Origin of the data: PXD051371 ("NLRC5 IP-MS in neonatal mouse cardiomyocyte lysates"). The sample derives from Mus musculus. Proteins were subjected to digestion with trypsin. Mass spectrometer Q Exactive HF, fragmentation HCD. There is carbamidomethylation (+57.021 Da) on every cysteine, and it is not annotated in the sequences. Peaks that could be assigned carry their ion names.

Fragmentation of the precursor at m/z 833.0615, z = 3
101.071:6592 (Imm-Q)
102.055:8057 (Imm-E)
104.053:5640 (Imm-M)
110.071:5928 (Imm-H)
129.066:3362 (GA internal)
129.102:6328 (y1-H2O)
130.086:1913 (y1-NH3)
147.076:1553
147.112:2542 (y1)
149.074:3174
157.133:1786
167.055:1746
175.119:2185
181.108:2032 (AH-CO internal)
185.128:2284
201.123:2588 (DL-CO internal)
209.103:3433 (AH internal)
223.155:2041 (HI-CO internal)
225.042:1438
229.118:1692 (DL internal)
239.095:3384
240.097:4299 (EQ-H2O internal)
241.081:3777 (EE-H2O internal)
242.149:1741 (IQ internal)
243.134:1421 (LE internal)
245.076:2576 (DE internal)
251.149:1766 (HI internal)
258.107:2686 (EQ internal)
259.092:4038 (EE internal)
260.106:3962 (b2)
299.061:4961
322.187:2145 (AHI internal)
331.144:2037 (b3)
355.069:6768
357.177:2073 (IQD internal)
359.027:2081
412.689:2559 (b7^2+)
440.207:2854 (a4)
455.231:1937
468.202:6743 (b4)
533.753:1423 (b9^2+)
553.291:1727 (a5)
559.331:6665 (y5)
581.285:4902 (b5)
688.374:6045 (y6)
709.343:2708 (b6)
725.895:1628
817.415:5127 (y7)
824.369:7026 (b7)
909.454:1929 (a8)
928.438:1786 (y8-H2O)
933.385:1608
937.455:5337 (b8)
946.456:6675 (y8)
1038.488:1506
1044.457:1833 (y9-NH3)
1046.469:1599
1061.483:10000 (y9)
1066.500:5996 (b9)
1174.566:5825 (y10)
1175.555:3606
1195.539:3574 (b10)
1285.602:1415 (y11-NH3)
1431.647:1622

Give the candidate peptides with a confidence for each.
MQAHIQDLEEQLDEEEGARQK
Estimated confidence: 99%

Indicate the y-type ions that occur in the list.
y1, y5, y6, y7, y8, y9 and y10.